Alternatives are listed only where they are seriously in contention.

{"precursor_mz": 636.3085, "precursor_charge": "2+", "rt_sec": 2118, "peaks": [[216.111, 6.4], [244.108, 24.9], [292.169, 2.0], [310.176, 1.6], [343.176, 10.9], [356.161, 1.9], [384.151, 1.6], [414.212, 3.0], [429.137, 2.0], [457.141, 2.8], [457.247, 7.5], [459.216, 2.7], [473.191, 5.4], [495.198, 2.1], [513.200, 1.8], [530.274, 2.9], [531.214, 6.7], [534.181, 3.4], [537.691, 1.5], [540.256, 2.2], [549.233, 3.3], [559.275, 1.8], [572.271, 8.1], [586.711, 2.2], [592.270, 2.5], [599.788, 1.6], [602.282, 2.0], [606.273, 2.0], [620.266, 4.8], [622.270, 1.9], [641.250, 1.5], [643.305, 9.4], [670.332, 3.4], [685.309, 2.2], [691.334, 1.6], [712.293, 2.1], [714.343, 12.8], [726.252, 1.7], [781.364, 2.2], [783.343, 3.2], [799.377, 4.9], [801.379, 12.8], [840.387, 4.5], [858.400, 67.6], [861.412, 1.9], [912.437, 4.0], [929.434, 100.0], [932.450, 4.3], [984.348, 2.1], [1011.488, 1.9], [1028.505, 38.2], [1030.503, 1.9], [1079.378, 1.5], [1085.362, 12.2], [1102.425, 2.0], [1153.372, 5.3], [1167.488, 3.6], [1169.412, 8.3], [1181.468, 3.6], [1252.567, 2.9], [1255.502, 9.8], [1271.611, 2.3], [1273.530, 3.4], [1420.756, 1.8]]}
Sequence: GWVAGSAADFYK
Certainty: 99%
PTMs: none | Theoretical neutral mass: 1270.5982 Da | Backbone bonds with an ion: 9 of 11 | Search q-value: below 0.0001 | Protein match: Starch-binding associating with outer membrane (SAMN05444388_10230, A0A1M5IBU1) | Protein's organism: Flavobacterium johnsoniae | Order taken from the database: G1-W2, Y11-K12
Peak assignments: a2 = 216.111 | b2 = 244.108 | y2 = 310.176 | b3 = 343.176 | b4 = 414.212 | y3 = 457.247 | b6-18 = 540.256 | y4 = 572.271 | y5 = 643.305 | y6 = 714.343 | y7 = 801.379 | y8-18 = 840.387 | y8 = 858.400 | y9 = 929.434 | y10-17 = 1011.488 | y10 = 1028.505 | precursor = 1271.611

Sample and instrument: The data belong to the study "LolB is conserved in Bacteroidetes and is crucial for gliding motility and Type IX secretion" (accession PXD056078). Biological source: Flavobacterium johnsoniae. The digest was prepared with trypsin. These spectra were measured on timsTOF Pro.